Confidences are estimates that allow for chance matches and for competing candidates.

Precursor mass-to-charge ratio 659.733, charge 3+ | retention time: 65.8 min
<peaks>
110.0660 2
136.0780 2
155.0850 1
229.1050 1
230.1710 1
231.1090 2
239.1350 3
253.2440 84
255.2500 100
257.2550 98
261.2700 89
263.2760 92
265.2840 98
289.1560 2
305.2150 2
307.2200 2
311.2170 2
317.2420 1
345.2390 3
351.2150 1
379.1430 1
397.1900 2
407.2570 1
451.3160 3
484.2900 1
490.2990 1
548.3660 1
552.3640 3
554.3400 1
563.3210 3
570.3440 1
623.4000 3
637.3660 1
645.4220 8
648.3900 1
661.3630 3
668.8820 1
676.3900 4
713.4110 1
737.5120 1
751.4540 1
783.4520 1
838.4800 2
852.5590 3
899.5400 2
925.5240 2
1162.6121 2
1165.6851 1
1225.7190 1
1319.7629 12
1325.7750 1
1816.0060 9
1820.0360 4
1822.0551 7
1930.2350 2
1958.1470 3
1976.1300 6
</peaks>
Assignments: y1 451.3160 | y2 552.3640 | y3 623.4000 | y4 751.4540 | y5 838.4800 | y6 925.5240 | y8(2+) 563.3210 | b1 737.5120 | b5(2+) 570.3440 | b8(2+) 713.4110 | b7-H2O(2+) 668.8820
Best hit: (tmtpro)-K(tmtpro)DSLSSQATK(tmtpro)
Estimated probability: 0.90
Chemical formula: C67[13C]21H152N16[15N]6O27; Theoretical neutral mass: 1976.1724 Da; Explained intensity: 3%; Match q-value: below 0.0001; Residues whose order the peaks leave open: S3-L4

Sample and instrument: This sample is of Cricetulus griseus origin. Experimental condition: run type: fraction series; strain: CHO-K1 GS; material: cells; extract: tryptic peptides, high pH reversed-phase fraction; fraction: fraction 3. Enzymatic digestion was performed using trypsin. These spectra were measured on timsTOF Pro.